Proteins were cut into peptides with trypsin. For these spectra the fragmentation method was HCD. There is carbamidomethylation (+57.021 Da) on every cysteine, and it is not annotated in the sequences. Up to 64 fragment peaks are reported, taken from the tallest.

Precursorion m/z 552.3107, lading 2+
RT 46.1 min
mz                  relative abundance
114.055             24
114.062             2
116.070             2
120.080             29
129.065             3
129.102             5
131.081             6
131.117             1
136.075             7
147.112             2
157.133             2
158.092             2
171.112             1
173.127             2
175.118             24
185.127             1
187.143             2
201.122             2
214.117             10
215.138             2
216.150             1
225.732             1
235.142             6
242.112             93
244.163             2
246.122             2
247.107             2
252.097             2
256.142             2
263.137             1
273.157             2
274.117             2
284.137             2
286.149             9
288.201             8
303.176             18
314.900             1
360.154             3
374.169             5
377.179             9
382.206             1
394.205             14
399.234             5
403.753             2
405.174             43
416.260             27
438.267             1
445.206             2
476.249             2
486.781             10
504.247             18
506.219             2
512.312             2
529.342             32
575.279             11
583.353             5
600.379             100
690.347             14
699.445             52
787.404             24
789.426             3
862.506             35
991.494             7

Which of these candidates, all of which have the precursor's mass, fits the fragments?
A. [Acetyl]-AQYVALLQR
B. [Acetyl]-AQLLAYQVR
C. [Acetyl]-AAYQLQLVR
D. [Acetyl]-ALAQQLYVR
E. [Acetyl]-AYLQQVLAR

It is A, [Acetyl]-AQYVALLQR. Match counts for b and y ions: 12 for A, 4 for B, 2 for C, 2 for D and 2 for E.

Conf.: very high, 99%
Assignments:
b1	114.06
imm. Y	136.08
AL-28 internal	157.13
y1-17	158.09
VA internal	171.11
y1	175.12
AL internal	185.13
a2	214.12
YV-28 internal	235.14
b2	242.11
YV internal	263.14
y2-17	286.15
y2	303.18
a3	377.18
y3-17	399.23
b3	405.17
y3	416.26
a4	476.25
b4	504.25
y4-17	512.31
y4	529.34
b5	575.28
y5-17	583.35
y5	600.38
y6	699.45
y7	862.51